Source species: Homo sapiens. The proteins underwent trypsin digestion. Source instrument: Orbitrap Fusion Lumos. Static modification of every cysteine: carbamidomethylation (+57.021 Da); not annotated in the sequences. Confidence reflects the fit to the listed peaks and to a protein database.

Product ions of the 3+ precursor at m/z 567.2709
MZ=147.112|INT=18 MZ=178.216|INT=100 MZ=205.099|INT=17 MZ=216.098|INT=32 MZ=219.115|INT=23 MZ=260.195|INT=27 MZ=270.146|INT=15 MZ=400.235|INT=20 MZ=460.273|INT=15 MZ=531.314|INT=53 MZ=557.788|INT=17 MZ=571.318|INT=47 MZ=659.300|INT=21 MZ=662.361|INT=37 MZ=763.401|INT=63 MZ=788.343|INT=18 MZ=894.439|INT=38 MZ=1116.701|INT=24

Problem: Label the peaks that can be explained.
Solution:
147.112,y1
216.098,b2
260.195,y2
460.273,y4
531.314,y5
659.300,b6
662.361,y6
763.401,y7
788.343,b7-H2O
894.439,y8

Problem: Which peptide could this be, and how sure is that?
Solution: TNVEQSFMTMAAEIK, 0.99

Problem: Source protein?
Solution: Ras-related protein Rab-1A (RAB1A, P62820), residues 159 to 173.

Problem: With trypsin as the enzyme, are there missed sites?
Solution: Count: 0.

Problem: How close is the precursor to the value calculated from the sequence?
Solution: Theoretical m/z 567.2725; mass error -2.8 ppm.